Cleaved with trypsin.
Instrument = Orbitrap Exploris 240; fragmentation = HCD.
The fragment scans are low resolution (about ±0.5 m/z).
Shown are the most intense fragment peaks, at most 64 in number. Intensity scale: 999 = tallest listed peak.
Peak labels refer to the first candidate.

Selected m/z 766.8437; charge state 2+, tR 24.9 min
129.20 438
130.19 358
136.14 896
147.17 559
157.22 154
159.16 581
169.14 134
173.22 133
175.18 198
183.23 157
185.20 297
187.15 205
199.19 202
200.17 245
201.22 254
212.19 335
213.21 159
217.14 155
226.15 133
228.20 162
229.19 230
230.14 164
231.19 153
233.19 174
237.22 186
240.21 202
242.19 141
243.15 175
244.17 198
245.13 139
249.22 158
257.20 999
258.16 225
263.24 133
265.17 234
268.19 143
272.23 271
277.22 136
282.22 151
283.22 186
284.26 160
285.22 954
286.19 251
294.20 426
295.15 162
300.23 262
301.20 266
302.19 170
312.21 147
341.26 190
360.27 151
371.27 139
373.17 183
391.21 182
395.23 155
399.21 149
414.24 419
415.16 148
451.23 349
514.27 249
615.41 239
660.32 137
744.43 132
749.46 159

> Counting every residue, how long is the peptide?
12 amino acid residues.

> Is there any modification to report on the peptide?
No, none.

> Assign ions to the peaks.
147.17 → y1 +K
294.20 → y2 +F
514.27 → y4 +GY
615.41 → y5 +T
744.43 → y6 +E
285.22 → b2 +HF
660.32 → b5 +FNN
129.20 → y1-H2O
277.22 → y2-NH3
414.24 → b3-H2O
257.20 → a2
136.14 → immonium Y
415.16 → b3-H2O 13C

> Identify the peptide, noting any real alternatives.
{"HFFNNEETGYFK": "almost certain, 99%"}

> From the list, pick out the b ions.
b2 and b5.

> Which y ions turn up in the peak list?
y1, y2, y4, y5 and y6.

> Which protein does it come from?
ER membrane protein complex subunit 3 (551505, A0A7M7RC33), residues 76 to 87.

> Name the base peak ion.
m/z 257.20 = a2; the first 2 residues (HF), charge 1+, minus CO.